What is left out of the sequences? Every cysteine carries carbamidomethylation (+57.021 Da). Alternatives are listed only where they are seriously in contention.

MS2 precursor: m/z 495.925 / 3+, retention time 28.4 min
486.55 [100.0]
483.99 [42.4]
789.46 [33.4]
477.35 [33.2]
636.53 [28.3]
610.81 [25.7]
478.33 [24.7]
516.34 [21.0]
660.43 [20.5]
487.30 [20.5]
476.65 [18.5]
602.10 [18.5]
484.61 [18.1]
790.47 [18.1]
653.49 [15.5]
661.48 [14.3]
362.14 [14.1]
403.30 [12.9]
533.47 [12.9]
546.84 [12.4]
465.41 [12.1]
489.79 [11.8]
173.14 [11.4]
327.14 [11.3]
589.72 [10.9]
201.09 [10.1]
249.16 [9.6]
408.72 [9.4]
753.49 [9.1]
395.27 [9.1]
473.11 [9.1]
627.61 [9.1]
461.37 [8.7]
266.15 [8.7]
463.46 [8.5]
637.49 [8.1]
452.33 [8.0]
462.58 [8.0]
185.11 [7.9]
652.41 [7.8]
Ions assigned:
* 403.30 = y4
* 516.34 = y5 +I
* 653.49 = y6 +H
* 465.41 = y8^2 +IY
* 546.84 = y9^2 +Y
* 610.81 = y10^2 +Q
* 266.15 = b2 +QH
* 362.14 = b8^3
* 249.16 = b2-NH3
* 652.41 = b5-H2O
* 533.47 = b8-H2O^2
Putative IDs:
1. QHQYIYHIGQAK - almost certain, 99%
PTMs: none
Calculated mass: 1484.7524 Da
Bonds covered: 6 of 11
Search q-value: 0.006
Protein match: Uncharacterized protein (NWMN_2348, A0A0H3KAA6)
Protein's organism: Staphylococcus aureus
Observed mass: 1484.753 Da
Residues the ladder does not order: Q1-H2, I5-Y6, G9-K12

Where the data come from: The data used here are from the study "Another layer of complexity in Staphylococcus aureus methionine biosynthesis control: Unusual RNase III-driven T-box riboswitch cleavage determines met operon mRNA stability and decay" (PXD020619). Derived from Staphylococcus aureus subsp. aureus str. Newman. Proteins were cut into peptides with trypsin. Dissociation method: CID. MS2 resolution: low (0.5 m/z tolerance).